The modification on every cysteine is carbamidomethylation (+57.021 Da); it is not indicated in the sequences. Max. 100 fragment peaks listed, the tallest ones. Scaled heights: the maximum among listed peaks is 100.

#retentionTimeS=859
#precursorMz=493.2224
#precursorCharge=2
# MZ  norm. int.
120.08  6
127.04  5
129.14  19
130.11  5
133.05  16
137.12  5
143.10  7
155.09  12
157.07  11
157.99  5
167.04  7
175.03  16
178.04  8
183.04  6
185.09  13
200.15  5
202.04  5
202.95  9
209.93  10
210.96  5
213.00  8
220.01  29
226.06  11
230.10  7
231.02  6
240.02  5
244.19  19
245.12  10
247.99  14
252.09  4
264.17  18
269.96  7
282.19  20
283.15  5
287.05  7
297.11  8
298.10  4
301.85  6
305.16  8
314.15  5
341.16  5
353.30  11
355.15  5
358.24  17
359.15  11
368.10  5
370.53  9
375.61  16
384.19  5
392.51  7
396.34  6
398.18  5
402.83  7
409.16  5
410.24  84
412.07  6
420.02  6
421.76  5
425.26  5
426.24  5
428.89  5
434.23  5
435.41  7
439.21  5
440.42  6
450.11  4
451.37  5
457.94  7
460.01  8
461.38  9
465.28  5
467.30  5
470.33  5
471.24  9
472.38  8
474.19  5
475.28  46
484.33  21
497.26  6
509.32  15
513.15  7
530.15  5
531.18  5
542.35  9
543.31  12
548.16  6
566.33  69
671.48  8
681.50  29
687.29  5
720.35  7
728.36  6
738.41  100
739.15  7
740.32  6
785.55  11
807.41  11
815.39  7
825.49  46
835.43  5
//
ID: CSGDGVGAPR(+10.01), confident
Theoretical neutral mass: 984.4322 Da
Matched intensity: 46%
Backbone bonds with an ion: 9 of 9
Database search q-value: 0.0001
Source protein: Protein phosphatase 1G (PPM1G, O15355)
Position in protein: 13-22
Organism: Homo sapiens
Observed mass: 984.430 Da
Order taken from the database: none
Matched peaks:
- a1, 133.05
- y1, 185.09
- a2, 220.01
- b2-H2O, 230.10
- b2, 247.99
- y2-H2O, 264.17
- y2, 282.19
- b3-H2O, 287.05
- b3, 305.16
- y3, 353.30
- y4, 410.24
- precursor-H2O++, 484.33
- y5, 509.32
- y6, 566.33
- y7, 681.50
- y8-H2O, 720.35
- y8, 738.41
- y9-H2O, 807.41
- y9, 825.49

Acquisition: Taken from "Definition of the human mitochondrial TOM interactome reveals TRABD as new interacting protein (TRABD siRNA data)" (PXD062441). Sample source (organism): Homo sapiens. Experimental condition: strain: HEK293 Flp-In T-REx; material: whole cell lysate; medium: SILAC DMEM high glucose with 10% dialyzed FBS; time: 72 h after siRNA transfection; silac mix: TRABD siRNA versus non-targeting siRNA. The protease used was trypsin. Instrument = Orbitrap Ascend; fragmentation = HCD. Fragments were measured at unit resolution, so match them within 0.5 m/z.